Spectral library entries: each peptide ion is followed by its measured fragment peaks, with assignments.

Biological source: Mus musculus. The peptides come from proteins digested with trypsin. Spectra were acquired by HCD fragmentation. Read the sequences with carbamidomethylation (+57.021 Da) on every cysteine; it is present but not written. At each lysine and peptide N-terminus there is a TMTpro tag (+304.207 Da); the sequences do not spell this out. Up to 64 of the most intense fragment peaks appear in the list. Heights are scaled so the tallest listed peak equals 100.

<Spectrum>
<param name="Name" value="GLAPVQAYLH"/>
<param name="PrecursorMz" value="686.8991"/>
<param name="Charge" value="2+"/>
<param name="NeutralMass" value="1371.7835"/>
<moz>122.850 136.076 156.077 157.074 169.134 197.129 200.103 207.113 214.155 230.170 235.108 251.150 269.161 322.209 322.711 325.187 362.236 363.167 371.743 380.758 396.224 432.224 435.773 436.274 447.325 471.292 471.793 475.321 503.262 518.364 546.358 559.288 614.295 631.322 632.321 643.411 673.375 678.397 714.483 742.479 743.481 827.442 828.443 842.545 843.547 870.538 871.540 899.481 914.586 941.574 942.578 1076.642 1077.646 1104.638 1105.641 1190.731 1211.659 1212.658 1213.658 1216.664 1217.685 1218.729 1219.672</moz>
<rel_int>1 17 100 2 3 2 3 1 3 2 1 5 21 7 7 16 4 2 5 2 4 5 6 9 3 8 14 13 3 2 62 2 1 1 2 2 1 1 3 18 18 2 5 1 2 10 13 2 2 12 24 2 7 7 26 4 1 4 5 3 3 17 2</rel_int>
<annotation>"" "imm. Y" "y1" "" "int. PV-CO" "int. PV" "int. QA" "int. AY-CO" "" "" "int. AY" "y2-H2O" "y2" "" "" "int. PVQ" "b1" "int. QAY" "" "" "int. APVQ" "y3" "" "" "a2" "" "" "b2" "y4" "a3" "b3" "int. PVQAY" "y5-NH3" "y5" "" "b4" "" "" "a5" "b5" "" "y7" "" "a6" "" "b6" "" "" "" "b7" "" "a8" "" "b8" "" "" "" "" "" "" "" "" ""</annotation>
</Spectrum>
Reliability: firm, 99%

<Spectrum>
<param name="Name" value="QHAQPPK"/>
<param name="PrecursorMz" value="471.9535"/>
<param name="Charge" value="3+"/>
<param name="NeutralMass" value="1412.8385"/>
<moz>167.118 180.113 181.097 183.077 200.103 208.108 209.092 209.103 230.114 230.170 233.180 263.159 271.672 274.690 280.129 285.168 285.670 305.215 307.191 312.699 319.152 321.188 322.241 322.715 323.216 329.702 337.162 371.220 376.704 378.241 384.717 385.218 388.288 405.278 411.233 432.271 433.273 433.745 442.275 450.318 451.320 466.279 484.290 485.290 542.337 547.370 548.373 570.332 609.292 613.374 626.860 627.361 627.412 640.368 641.369 644.423 645.426 658.396 713.427 741.432 755.475 756.457 768.423 769.428</moz>
<rel_int>2 2 4 2 4 4 3 3 10 2 2 2 26 36 2 4 81 6 8 2 2 50 3 2 83 24 4 17 2 6 3 63 4 6 2 3 55 2 3 2 45 4 2 3 9 5 92 32 2 7 3 5 3 2 42 4 100 6 4 10 3 12 2 45</rel_int>
<annotation>"" "" "" "" "int. AQ" "" "" "int. HA" "" "" "" "" "" "y2^2+" "" "" "b2^2+" "cleaved tag" "" "" "" "b3^2+" "" "" "y3^2+" "" "int. HAQ" "" "b4-NH3^2+" "" "" "b4^2+" "" "a1" "" "" "b1" "b5^2+" "" "" "y1" "precursor-NH3^3+" "" "" "a2" "" "y2" "b2" "" "a3" "" "" "y3-H2O" "" "b3" "" "y3" "" "" "a4" "y4-H2O" "y4-NH3" "" "b4"</annotation>
</Spectrum>
Reliability: firm, 98%

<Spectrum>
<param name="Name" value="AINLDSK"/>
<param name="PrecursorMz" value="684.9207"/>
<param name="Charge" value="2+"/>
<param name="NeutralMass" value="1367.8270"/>
<moz>136.076 145.061 159.092 175.119 179.170 230.170 232.177 233.180 246.156 250.119 305.215 348.257 359.182 376.252 387.177 388.288 451.321 461.341 474.209 489.336 503.258 527.236 538.353 560.279 603.379 628.283 646.294 653.379 659.347 675.917 676.408 688.465 711.322 716.463 729.332 747.344 766.463 822.411 831.490 863.484 873.385 880.507 915.407 918.522 933.426 936.534 993.591 1007.490 1064.626 1094.518 1136.661 1139.673 1189.690 1190.678 1191.676 1193.686 1205.535 1206.709 1207.700 1208.699 1210.708 1211.708 1213.717 1237.698</moz>
<rel_int>10 2 6 3 3 12 6 8 5 3 12 9 2 36 2 3 10 3 2 21 2 3 47 19 19 2 2 18 10 7 15 3 3 15 4 2 12 9 47 2 3 27 2 9 2 5 23 2 11 3 7 10 2 7 7 5 5 4 49 100 38 45 30 3</rel_int>
<annotation>"" "" "" "" "" "" "" "" "" "" "cleaved tag" "a1" "" "b1" "" "" "y1" "a2" "" "b2" "" "" "y2" "" "b3" "" "" "y3" "" "precursor-H2O^2+" "precursor-NH3^2+" "a4" "" "b4" "" "" "y4" "" "b5" "y5-NH3" "" "y5" "" "b6" "" "" "y6" "" "" "" "" "" "" "" "" "" "" "" "" "" "" "" "" ""</annotation>
</Spectrum>
Reliability: firm, 99%

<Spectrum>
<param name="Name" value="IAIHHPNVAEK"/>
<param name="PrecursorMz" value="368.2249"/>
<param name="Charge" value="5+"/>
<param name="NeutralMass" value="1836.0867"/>
<moz>120.081 157.134 167.082 184.108 194.648 195.655 212.103 226.164 230.171 235.119 243.614 247.131 248.194 258.099 266.150 275.125 281.680 283.177 288.189 305.214 311.172 322.241 331.152 335.675 338.191 339.549 348.209 349.162 353.885 363.217 370.244 371.212 381.232 382.209 386.908 388.210 388.288 390.304 396.239 404.284 418.299 419.258 424.776 438.773 451.321 459.249 461.306 486.221 487.300 489.337 516.347 530.324 544.321 562.353 574.426 579.858 593.855 602.421 629.374 670.341 711.484 739.480 848.547 876.539</moz>
<rel_int>4 5 6 9 7 15 30 11 8 4 4 3 8 6 4 16 8 8 5 86 14 10 6 7 5 3 18 6 20 44 8 5 9 3 11 4 28 7 6 5 30 4 11 46 85 4 3 7 4 38 3 12 100 17 3 29 33 31 3 4 10 66 4 14</rel_int>
<annotation>"" "" "" "int. PN-CO" "" "" "int. PN" "y1^2+" "" "int. HP" "" "int. HH-CO" "" "" "" "int. HH" "y2-H2O^2+" "" "" "cleaved tag" "int. PNV" "" "" "" "" "" "" "int. HPN" "" "b7^3+" "b4^2+" "" "" "int. PNVA" "" "int. IHH" "" "a1" "b8^3+" "" "b1" "" "" "b5^2+" "y1" "int. AIHH" "" "int. HHPN" "b6^2+" "b2" "" "" "b7^2+" "y2-H2O" "a3" "" "b8^2+" "b3" "b9^2+" "" "a4" "b4" "a5" "b5"</annotation>
</Spectrum>
Reliability: firm, 99%